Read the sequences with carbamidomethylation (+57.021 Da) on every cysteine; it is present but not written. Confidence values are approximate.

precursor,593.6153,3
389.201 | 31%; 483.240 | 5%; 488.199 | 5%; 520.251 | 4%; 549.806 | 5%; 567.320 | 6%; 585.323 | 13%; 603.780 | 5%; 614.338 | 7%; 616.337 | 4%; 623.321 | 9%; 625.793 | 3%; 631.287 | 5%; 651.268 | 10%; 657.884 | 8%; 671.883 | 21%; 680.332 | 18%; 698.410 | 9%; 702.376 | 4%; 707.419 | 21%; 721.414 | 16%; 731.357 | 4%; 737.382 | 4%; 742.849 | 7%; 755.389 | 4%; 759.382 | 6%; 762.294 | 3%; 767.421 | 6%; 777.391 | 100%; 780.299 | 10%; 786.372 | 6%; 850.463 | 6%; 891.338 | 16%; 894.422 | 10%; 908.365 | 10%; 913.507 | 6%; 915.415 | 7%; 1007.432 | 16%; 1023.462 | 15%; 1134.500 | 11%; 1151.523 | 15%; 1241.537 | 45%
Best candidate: FFSFVQEYDEKDPK
Est. probability: 0.90
Modifications: none | Elemental formula: C84H115N17O26 | Calculated monoisotopic mass: 1777.8199 Da | Mass error: +2.3 ppm | Bond coverage: 7 of 13 | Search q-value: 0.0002 | Protein's organism: Arabidopsis thaliana | Precursor neutral mass: 1777.824 Da
Fragment assignments: y5 = 616.34 | y10++ = 625.79 | y6 = 731.36 | y12++ = 742.85 | y7 = 894.42 | y8 = 1023.46 | y9-NH3 = 1134.50 | y9 = 1151.52

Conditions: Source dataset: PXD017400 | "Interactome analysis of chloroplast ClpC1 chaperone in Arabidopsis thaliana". The sample analysed here came from Arabidopsis thaliana. Sample details: material: rosette leaf, StrepTactin affinity eluate. The proteins had been digested by trypsin. The data come from Q Exactive.